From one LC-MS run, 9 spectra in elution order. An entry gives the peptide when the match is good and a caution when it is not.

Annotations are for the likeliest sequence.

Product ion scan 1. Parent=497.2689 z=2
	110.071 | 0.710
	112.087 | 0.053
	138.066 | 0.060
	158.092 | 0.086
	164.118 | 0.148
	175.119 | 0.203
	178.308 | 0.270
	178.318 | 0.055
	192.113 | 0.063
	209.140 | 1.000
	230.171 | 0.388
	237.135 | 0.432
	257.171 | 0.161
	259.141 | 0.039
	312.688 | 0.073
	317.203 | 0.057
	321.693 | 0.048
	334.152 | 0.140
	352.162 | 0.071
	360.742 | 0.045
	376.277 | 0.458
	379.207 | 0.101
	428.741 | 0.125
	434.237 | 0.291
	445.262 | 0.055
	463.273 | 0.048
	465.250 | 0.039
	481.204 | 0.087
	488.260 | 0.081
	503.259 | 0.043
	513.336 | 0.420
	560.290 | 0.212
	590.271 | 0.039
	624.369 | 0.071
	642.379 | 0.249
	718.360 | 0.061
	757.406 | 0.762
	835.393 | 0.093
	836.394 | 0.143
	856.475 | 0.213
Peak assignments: nothing assigned
Top hit: unassigned
Neutral mass: 992.523 Da

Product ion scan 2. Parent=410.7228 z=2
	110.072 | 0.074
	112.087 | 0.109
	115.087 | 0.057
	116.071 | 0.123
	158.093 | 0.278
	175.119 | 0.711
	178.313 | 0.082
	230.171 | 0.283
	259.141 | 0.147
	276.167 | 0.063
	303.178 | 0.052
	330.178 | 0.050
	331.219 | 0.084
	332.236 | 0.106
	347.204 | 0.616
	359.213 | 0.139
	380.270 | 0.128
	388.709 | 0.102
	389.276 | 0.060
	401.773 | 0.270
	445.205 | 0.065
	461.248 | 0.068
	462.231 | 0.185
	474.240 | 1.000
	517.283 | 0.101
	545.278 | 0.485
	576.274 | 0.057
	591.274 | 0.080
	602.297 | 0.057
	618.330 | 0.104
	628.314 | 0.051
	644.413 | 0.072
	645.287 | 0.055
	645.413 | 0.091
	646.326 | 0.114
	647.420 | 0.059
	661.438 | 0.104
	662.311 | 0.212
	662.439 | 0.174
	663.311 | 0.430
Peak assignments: nothing assigned
Top hit: unassigned
Neutral mass: 819.431 Da

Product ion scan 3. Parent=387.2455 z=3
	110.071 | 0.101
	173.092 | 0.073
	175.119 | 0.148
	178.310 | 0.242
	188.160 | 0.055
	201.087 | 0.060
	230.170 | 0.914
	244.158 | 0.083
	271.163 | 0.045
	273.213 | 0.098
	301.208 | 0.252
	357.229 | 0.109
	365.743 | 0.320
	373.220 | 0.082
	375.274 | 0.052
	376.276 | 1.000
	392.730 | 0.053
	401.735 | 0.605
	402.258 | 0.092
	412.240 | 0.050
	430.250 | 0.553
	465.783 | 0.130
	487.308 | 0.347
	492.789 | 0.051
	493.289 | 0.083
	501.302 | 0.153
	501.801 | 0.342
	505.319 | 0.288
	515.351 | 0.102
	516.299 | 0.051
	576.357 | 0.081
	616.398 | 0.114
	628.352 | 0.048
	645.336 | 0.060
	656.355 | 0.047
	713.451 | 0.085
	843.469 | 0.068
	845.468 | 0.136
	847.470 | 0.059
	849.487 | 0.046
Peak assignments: nothing assigned
Top hit: none found
Neutral mass: 1158.715 Da

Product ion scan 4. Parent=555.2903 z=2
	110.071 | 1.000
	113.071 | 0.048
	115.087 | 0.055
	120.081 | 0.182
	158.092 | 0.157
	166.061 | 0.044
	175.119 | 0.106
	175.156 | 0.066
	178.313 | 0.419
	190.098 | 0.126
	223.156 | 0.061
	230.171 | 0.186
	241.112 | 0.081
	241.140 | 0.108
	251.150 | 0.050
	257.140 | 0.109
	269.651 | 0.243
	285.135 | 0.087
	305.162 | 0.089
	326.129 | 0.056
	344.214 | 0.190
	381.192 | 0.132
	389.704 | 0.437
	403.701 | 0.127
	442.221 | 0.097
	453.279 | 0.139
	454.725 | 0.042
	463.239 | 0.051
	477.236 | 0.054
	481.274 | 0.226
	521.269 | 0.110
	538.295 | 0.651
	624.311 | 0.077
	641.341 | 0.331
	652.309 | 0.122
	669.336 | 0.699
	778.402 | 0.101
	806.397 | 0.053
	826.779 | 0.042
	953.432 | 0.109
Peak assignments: nothing assigned
Top hit: not identified
Neutral mass: 1108.566 Da

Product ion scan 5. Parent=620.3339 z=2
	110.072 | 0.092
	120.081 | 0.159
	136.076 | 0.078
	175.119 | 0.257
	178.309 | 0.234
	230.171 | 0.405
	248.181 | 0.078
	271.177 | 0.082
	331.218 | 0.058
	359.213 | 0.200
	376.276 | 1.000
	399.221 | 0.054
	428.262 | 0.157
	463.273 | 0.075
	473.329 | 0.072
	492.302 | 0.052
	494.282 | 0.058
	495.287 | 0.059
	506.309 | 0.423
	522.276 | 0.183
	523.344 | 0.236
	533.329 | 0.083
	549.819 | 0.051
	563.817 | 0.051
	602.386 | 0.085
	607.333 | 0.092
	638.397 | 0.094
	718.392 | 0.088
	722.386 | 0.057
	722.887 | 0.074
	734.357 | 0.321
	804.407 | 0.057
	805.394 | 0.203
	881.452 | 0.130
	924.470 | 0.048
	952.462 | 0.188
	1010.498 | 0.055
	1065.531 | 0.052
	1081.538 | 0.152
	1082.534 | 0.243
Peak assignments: nothing assigned
Top hit: none found
Neutral mass: 1238.653 Da

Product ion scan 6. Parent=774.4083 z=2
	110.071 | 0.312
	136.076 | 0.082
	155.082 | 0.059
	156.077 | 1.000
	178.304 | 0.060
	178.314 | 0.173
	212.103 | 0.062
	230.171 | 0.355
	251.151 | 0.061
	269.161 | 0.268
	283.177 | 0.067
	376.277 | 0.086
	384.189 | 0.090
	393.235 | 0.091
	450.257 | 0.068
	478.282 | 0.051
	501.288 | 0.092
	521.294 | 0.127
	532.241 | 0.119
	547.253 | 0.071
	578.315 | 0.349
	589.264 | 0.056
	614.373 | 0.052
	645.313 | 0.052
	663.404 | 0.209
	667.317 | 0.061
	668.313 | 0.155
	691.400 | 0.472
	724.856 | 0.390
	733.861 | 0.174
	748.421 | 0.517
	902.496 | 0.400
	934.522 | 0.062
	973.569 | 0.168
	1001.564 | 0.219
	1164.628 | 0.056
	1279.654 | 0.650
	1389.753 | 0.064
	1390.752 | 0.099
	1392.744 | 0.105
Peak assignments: nothing assigned
Top hit: not identified
Neutral mass: 1546.802 Da

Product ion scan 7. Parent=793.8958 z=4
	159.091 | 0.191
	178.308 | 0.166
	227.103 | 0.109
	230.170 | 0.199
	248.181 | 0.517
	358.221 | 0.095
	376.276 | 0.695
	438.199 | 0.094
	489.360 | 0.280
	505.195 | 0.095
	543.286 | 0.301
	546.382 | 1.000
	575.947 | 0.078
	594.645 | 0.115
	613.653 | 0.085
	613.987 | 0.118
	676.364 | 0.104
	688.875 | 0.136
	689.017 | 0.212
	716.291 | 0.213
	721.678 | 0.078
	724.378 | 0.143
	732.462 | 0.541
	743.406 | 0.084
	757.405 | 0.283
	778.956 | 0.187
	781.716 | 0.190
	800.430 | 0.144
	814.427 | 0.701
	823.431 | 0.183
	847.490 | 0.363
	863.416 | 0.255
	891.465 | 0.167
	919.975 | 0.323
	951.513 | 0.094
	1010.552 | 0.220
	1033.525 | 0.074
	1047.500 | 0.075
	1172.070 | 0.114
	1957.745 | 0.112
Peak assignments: nothing assigned
Top hit: none found
Neutral mass: 3171.554 Da

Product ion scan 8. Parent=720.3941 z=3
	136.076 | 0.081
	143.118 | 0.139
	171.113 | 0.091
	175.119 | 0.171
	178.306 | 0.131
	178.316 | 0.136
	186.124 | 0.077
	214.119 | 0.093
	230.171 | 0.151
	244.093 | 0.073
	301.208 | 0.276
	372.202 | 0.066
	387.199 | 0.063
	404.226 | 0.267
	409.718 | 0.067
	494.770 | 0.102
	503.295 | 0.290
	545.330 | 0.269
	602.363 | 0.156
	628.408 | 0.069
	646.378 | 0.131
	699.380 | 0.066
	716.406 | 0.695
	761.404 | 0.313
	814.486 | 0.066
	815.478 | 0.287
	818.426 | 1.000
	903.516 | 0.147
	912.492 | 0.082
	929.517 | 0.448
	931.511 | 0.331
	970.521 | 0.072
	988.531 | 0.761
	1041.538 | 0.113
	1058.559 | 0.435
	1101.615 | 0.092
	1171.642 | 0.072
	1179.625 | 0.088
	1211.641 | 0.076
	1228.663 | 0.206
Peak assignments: nothing assigned
Top hit: unassigned
Neutral mass: 2158.160 Da

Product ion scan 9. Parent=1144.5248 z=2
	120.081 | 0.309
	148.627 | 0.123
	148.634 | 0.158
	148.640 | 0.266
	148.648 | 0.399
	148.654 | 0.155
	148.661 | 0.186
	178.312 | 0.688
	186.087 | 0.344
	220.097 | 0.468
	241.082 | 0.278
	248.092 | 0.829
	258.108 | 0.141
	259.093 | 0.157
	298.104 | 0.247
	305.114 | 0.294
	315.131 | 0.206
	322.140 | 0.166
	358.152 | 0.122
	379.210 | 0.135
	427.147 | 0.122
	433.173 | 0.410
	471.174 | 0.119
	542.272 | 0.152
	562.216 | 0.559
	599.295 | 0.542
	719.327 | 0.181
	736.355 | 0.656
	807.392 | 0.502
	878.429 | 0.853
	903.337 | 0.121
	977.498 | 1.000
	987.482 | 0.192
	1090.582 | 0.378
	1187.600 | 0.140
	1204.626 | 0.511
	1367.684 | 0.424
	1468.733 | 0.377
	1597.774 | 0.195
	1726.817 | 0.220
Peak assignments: nothing assigned
Top hit: unknown
Neutral mass: 2287.035 Da

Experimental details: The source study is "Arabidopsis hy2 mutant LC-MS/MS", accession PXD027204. Organism(s): Arabidopsis thaliana. Recorded for this sample: strain: Col-4; material: seedlings; genotype: wild type; medium: half-strength Murashige and Skoog, 1% sucrose, agar; fraction: 5. Cleaved with trypsin. MS instrument: Orbitrap Fusion Lumos | fragmentation: HCD.